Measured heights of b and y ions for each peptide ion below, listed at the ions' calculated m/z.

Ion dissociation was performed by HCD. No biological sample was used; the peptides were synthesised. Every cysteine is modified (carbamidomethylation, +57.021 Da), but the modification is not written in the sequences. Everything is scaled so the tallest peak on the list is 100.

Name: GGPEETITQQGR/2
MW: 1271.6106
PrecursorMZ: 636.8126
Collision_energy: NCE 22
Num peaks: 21
115.050 1 b2
175.119 4 y1
212.103 5 b3
232.140 19 y2
341.146 18 b4
360.199 25 y3
470.188 32 b5
488.258 28 y4
579.791 100 y10^2+
589.305 92 y5
608.302 6 y11^2+
684.320 25 b7
702.389 44 y6
785.368 11 b8
803.437 69 y7
913.426 9 b9
932.480 32 y8
1041.485 7 b10
1061.522 6 y9
1098.506 1 b11
1158.575 1 y10

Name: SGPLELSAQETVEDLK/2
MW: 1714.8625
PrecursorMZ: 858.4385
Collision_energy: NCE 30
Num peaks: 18
147.113 27 y1
242.114 41 b3
260.197 28 y2
355.198 18 b4
375.224 16 y3
484.240 47 b5
504.266 13 y4
597.324 23 b6
603.335 12 y5
704.383 22 y6
755.393 15 b8
786.412 31 y14^2+
833.425 20 y7
961.484 36 y8
1032.521 45 y9
1119.553 100 y10
1232.637 74 y11
1361.679 35 y12

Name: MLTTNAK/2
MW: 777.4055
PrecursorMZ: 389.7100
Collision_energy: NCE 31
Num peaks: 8
147.113 71 y1
218.150 15 y2
245.132 4 b2
332.193 23 y3
346.180 3 b3
433.241 22 y4
534.288 100 y5
647.372 48 y6

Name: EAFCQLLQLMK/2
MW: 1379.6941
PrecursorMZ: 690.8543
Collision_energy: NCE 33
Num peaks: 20
147.113 79 y1
201.087 74 b2
278.153 74 y2
348.155 18 b3
391.237 63 y3
508.186 5 b4
517.280 31 y8^2+
519.296 73 y4
590.815 8 y9^2+
632.380 100 y5
636.245 4 b5
745.464 93 y6
749.329 12 b6
862.413 3 b7
873.523 85 y7
990.471 3 b8
1033.553 99 y8
1103.555 4 b9
1180.622 33 y9
1251.659 3 y10

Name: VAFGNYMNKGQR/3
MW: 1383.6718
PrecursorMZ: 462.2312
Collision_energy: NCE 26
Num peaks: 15
171.113 18 b2
175.119 2 y1
360.199 8 y3
367.192 1 y6^2+
448.724 6 y7^2+
488.294 3 y4
505.745 9 y8^2+
534.256 39 y9^2+
602.337 9 y5
607.790 100 y10^2+
643.309 56 y11^2+
733.377 11 y6
896.441 6 y7
1010.484 1 y8
1067.505 3 y9

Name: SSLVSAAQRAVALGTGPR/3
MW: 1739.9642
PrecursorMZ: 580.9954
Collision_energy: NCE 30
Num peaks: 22
175.071 6 b2
175.119 7 y1
288.155 12 b3
329.193 1 y3
387.224 5 b4
430.241 1 y4
450.749 5 b9^2+
474.256 1 b5
486.267 2 b10^2+
487.262 10 y5
563.328 4 y11^2+
571.320 1 b12^2+
598.847 11 y12^2+
600.346 4 y6
634.365 19 y13^2+
656.373 3 b14^2+
671.383 9 y7
677.881 100 y14^2+
727.415 51 y15^2+
770.452 3 y8
783.957 19 y16^2+
971.527 3 b10

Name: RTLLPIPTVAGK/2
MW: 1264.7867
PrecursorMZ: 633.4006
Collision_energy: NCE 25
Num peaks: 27
147.113 22 y1
204.134 59 y2
258.156 2 b2
275.171 58 y3
347.734 1 b6^2+
371.240 3 b3
374.240 14 y4
396.261 5 b7^2+
446.784 11 b8^2+
475.287 3 y5
484.324 23 b4
496.319 7 b9^2+
531.837 9 b10^2+
560.348 2 b11^2+
572.340 68 y6
581.377 1 b5
685.424 5 y7
694.461 100 b6
782.477 17 y8
791.514 1 b7
892.561 18 b8
895.561 2 y9
991.630 33 b9
1008.645 1 y10
1062.667 37 b10
1109.693 5 y11
1119.688 22 b11